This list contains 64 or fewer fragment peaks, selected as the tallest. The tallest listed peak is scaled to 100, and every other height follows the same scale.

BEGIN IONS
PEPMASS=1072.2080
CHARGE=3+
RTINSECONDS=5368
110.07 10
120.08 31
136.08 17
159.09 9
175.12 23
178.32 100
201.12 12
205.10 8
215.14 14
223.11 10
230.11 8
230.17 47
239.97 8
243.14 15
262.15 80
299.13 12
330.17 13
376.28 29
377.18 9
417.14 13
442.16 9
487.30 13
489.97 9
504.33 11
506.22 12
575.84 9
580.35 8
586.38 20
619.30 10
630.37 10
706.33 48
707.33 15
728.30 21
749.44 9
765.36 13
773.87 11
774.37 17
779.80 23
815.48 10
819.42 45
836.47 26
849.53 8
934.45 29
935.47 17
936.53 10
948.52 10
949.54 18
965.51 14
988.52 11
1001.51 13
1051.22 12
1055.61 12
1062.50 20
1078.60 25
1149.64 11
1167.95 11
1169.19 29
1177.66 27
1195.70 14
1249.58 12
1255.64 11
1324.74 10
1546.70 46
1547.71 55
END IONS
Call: LESYVK(tmt)EVFGSSLPSNWQDISLEDSR
Estimated confidence: 0.99
Mods: a TMT 6/10/11-plex tag on K6
Elemental formula: C140[13C]4H221N34[15N]O48
Calculated monoisotopic mass: 3213.6033 Da
Error: -0.3 ppm
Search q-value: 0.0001
Precursor neutral mass: 3213.602 Da
Identified fragments: y1 +R at 175.12, y2 +S at 262.15, y3 +D at 377.18, y4 +E at 506.22, y5 +L at 619.30, y6 +S at 706.33, y7 +I at 819.42, y8 +D at 934.45, y9 +Q at 1062.50, y13 at 1546.70, y13++ at 773.87, b2 +LE at 243.14, b3 +S at 330.17, b6 +YVK(tmt) at 949.54, b7 +E at 1078.60, b8 +V at 1177.66, b9 +F at 1324.74, y13-NH3++ at 765.36, a2 at 215.14, internal SL at 201.12, internal FG at 205.10, internal PSN at 299.13, internal K(tmt)E at 487.30, internal VK(tmt)E at 586.38, internal PSNWQD at 728.30, internal YVK(tmt)E at 749.44, imm F at 120.08, imm Y at 136.08, imm W at 159.09, whole tag at 230.17, y13++ isotope at 774.37, y13 isotope at 1547.71

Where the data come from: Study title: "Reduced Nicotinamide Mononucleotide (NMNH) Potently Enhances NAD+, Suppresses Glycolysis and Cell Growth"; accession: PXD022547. The sample analysed here came from Homo sapiens. Recorded for this sample: material: cultured cells. The sample was digested using trypsin. Instrument: Orbitrap Fusion Lumos, HCD.